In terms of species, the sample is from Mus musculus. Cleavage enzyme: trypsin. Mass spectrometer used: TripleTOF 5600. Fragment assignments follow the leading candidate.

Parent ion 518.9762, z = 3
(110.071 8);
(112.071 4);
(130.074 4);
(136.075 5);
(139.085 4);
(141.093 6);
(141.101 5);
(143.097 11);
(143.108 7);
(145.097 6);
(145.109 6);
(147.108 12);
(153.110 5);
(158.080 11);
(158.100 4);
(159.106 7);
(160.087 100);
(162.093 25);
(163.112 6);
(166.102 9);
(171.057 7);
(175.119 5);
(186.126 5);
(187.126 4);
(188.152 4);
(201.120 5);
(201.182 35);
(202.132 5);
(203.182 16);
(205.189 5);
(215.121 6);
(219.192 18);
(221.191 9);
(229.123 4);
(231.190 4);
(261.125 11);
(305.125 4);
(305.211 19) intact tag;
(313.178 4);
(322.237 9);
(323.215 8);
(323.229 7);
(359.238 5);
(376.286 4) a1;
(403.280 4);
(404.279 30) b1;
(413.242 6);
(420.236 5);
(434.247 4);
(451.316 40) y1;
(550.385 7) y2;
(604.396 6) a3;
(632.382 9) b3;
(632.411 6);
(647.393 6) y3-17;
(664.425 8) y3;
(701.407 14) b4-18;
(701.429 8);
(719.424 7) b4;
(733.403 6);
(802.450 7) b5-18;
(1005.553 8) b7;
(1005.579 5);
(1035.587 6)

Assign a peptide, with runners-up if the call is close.
(itraq8)-VDLSTANVK(itraq8)
Certainty: 0.99